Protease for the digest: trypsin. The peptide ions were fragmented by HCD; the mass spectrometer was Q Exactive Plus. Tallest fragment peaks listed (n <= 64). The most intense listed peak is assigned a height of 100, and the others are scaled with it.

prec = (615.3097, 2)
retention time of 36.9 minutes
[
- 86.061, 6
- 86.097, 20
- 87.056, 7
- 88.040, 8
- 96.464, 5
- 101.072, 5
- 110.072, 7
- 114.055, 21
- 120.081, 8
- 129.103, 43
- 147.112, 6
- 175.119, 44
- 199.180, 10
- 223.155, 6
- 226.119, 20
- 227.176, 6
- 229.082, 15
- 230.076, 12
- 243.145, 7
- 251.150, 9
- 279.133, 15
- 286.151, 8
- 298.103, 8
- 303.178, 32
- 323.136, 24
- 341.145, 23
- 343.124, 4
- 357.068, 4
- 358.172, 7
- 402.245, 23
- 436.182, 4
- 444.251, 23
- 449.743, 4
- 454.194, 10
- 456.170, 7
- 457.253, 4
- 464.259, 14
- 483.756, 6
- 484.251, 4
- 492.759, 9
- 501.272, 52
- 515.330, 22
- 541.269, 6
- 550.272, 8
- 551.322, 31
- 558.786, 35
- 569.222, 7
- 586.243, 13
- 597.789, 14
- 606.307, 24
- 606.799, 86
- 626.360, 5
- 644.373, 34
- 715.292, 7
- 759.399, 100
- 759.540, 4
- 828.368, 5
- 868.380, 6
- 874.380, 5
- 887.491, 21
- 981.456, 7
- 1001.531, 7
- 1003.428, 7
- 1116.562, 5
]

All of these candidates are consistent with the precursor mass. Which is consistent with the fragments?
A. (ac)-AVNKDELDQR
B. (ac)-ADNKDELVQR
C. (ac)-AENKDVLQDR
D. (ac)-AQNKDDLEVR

B fits best. b and y ions matched in the spectrum: 5 for A, 18 for B, 4 for C and 5 for D.

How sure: 0.99
Peak identities: 175.12 is y(1) +R, 303.18 is y(2) +Q, 402.25 is y(3) +V, 515.33 is y(4) +L, 644.37 is y(5) +E, 759.40 is y(6) +D, 887.49 is y(7) +K, 444.25 is y(7)(2+), 1001.53 is y(8) +N, 501.27 is y(8)(2+), 1116.56 is y(9) +D, 558.79 is y(9)(2+), 114.06 is b(1) +(ac)-A, 229.08 is b(2) +D, 343.12 is b(3) +N, 586.24 is b(5) +KD, 715.29 is b(6) +E, 828.37 is b(7) +L, 286.15 is y(2)-NH3, 626.36 is y(5)-H2O, 492.76 is y(8)-NH3(2+), 550.27 is y(9)-NH3(2+), 454.19 is b(4)-NH3, 569.22 is b(5)-NH3, 86.06 is a(1), 606.31 is prec-H2O(2+), 606.80 is prec-NH3(2+), 230.08 is DN internal, 243.15 is NK internal, 358.17 is DNK internal, 86.10 is imm L/I, 87.06 is imm N, 88.04 is imm D, 101.07 is imm Q